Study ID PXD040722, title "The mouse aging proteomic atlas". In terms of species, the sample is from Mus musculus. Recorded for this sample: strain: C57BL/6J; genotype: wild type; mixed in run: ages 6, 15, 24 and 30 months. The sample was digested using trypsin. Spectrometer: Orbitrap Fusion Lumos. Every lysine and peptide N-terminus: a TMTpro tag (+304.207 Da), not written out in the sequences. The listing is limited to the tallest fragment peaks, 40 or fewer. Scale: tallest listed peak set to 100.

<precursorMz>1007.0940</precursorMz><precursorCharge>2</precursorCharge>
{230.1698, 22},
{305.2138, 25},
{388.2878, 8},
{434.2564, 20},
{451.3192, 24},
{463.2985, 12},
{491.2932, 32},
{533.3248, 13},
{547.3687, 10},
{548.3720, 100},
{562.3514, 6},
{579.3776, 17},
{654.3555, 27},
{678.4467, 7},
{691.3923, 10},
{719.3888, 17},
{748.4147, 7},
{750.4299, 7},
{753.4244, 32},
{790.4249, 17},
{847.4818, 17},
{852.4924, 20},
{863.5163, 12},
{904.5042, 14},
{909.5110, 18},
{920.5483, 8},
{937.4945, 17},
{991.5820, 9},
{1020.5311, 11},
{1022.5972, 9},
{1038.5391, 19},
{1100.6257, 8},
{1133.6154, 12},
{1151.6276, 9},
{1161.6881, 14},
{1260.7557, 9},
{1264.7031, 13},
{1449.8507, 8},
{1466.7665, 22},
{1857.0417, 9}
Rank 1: WYVVGLAGNAVQK - 0.99
Elemental formula: C82[13C]14H151N19[15N]4O23 | Calculated mass: 2012.1704 Da | Intensity explained: 42% | Cleavages seen: 11 of 12 | Observed mass: 2012.173 Da | Stretches of unproven order: G8-N9
Peak labels:
753.4244: b3
491.2932: b1
654.3555: b2
305.2138: tag ion
451.3192: y1
852.4924: b4
909.5110: b5
579.3776: y2
1161.6881: y9
1264.7031: b9
463.2985: a1
991.5820: y7
1022.5972: b6
1260.7557: y10
920.5483: y6
678.4467: y3
562.3514: y2-NH3